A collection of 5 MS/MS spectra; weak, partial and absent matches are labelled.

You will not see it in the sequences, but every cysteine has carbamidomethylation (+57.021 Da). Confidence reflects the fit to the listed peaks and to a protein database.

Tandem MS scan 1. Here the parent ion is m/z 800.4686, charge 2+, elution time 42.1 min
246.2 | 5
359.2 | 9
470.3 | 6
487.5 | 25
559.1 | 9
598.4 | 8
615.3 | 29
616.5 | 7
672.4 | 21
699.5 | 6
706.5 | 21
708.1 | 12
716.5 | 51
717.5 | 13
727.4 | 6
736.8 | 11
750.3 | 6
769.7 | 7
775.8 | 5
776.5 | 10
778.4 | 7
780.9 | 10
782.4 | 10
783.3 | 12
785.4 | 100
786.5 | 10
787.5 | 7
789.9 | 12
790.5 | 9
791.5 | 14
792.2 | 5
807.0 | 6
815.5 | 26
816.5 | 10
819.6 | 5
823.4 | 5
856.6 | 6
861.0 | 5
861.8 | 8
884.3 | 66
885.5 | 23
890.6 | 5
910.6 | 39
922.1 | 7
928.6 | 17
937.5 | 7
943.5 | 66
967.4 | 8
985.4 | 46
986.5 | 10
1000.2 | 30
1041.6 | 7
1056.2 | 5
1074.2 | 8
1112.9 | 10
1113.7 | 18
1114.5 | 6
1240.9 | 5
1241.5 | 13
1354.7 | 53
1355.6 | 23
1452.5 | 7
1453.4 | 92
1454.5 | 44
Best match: MVQKKNAAGALDLLK, 0.90
Calculated mass: 1598.9178 Da
Precursor mass error: +3.0 ppm
Cleavages seen: 5 of 14
Ions assigned: 359.2 (b3); 487.5 (b4); 598.4 (b5-NH3); 615.3 (b5); 616.5 (b5 isotope); 672.4 (y6); 727.4 (b14 2+); 782.4 (b7-H2O or y8-H2O); 783.3 (b7-NH3 or y8-NH3); 791.5 (p-H2O 2+); 910.6 (b9-H2O); 928.6 (b9); 967.4 (y10-H2O); 985.4 (y10); 986.5 (y10 isotope); 1113.7 (y11); 1114.5 (y11 isotope); 1241.5 (y12)

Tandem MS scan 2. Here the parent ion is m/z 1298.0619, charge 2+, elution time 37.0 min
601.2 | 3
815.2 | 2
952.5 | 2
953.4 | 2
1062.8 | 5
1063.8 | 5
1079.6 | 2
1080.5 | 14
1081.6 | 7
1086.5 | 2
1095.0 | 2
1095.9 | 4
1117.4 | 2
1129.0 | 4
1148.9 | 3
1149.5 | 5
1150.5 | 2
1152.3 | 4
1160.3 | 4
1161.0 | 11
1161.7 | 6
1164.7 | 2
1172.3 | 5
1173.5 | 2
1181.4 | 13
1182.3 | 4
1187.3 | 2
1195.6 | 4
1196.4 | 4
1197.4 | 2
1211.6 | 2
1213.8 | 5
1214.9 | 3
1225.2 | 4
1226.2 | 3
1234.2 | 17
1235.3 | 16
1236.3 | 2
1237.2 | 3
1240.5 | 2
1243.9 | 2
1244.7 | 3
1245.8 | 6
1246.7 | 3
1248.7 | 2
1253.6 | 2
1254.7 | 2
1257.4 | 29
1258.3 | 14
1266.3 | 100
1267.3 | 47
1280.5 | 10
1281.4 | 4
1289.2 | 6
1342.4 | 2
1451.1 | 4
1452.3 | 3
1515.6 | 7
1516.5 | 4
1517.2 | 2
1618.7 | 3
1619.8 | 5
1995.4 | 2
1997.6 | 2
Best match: M(+15.99)GAPEAGM(+15.99)AEYLFDKHTLGHGDES, 0.99
Calculated mass: 2594.1054 Da
Precursor mass error: +1.5 ppm
Cleavages seen: 8 of 23
Ions assigned: 601.2 (y6); 952.5 (y9); 1080.5 (y10); 1081.6 (y10 isotope); 1161.0 (y21 2+); 1181.4 (b22 2+); 1195.6 (y11); 1253.6 (b12); 1254.7 (b12 isotope); 1289.2 (p-H2O 2+); 1515.6 (b14); 1516.5 (b14 isotope); 1618.7 (y14)

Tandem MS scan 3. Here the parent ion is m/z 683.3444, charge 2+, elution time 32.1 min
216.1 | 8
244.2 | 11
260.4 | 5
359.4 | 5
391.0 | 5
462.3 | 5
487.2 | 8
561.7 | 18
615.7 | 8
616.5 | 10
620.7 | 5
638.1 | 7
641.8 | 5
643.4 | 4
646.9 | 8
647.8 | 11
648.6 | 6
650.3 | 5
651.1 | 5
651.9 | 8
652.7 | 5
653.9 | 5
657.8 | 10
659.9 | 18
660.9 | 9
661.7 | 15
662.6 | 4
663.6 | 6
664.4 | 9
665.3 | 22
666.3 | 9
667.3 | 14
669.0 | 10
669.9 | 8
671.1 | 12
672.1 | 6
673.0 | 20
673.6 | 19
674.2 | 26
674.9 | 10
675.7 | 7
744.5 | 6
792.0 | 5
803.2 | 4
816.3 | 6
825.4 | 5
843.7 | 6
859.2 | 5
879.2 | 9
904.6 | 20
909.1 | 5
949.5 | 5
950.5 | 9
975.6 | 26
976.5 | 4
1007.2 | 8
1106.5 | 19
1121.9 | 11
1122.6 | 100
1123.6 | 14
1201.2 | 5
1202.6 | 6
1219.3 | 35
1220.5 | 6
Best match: RSDAWSTTASRK, 0.35 / MTQTTVYGSHLK, 0.10 / another sequence or form, 0.55
More than one sequence is compatible with the scan.
Ions assigned for the first candidate: 216.1 (a2); 244.2 (b2); 359.4 (b3); 616.5 (b5); 674.2 (p-H2O 2+); 1122.6 (y10); 1123.6 (y10 isotope); 1202.6 (b11-NH3); 1219.3 (b11); 1220.5 (b11 isotope)

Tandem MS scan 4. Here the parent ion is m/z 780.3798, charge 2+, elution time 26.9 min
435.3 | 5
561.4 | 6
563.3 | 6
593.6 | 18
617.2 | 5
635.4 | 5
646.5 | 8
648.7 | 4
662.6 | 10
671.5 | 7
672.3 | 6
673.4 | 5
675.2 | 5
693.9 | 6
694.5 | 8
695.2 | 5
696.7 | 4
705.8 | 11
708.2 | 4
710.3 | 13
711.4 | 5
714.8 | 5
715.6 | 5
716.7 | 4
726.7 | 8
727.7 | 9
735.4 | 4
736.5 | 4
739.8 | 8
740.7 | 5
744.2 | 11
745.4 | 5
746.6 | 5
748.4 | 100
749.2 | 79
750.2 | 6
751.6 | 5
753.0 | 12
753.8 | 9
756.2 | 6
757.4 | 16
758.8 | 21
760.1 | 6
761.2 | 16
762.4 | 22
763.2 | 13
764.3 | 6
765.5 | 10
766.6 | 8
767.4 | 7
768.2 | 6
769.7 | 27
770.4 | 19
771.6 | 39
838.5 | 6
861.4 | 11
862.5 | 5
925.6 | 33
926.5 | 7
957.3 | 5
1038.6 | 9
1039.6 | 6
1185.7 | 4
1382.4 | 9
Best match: TASDFISKM(+15.99)QYPR, 0.99
Calculated mass: 1558.7450 Da
Precursor mass error: +0.0 ppm
Cleavages seen: 8 of 12
Ions assigned: 435.3 (y3); 563.3 (y4); 593.6 (y9 2+); 617.2 (b6-H2O); 635.4 (b6); 694.5 (y11 2+); 710.3 (y5); 711.4 (y5 isotope); 771.6 (p-H2O 2+); 838.5 (y6); 925.6 (y7); 926.5 (y7 isotope); 1038.6 (y8); 1039.6 (y8 isotope); 1185.7 (y9)

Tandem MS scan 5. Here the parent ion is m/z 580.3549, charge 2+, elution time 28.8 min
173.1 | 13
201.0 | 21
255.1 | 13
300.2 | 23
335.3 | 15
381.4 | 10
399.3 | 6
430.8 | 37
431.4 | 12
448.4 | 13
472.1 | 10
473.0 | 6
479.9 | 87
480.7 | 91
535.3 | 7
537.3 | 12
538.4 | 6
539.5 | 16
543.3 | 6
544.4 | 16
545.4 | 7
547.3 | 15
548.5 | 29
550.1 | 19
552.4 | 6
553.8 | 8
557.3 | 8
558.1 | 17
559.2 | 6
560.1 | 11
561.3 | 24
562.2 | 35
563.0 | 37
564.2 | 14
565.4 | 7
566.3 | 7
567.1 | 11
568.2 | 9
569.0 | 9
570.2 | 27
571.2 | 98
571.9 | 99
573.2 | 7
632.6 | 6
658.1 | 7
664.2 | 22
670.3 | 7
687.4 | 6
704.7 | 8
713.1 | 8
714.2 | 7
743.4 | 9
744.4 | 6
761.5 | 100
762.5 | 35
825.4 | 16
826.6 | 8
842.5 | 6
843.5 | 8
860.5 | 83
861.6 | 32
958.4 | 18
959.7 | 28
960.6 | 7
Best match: SLVVGQKISTK, 0.99
Calculated mass: 1158.6972 Da
Precursor mass error: -1.7 ppm
Cleavages seen: 6 of 10
Ions assigned: 173.1 (a2); 201.0 (b2); 300.2 (b3); 335.3 (y3); 381.4 (b4-H2O or y7 2+); 399.3 (b4); 430.8 (y8 2+); 448.4 (y4); 480.7 (y9 2+); 571.2 (p-H2O 2+); 687.4 (y6-NH3); 704.7 (y6); 743.4 (y7-H2O); 761.5 (y7); 762.5 (y7 isotope); 825.4 (b8); 826.6 (b8 isotope); 842.5 (y8-H2O); 843.5 (y8-NH3); 860.5 (y8); 861.6 (y8 isotope); 959.7 (y9); 960.6 (y9 isotope)

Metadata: The biological material was derived from Mus musculus. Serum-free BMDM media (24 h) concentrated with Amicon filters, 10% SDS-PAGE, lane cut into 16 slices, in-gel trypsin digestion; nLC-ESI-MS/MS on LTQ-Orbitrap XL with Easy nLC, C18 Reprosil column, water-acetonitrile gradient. Proteins were digested with trypsin. Fragment tolerance: 0.5 m/z.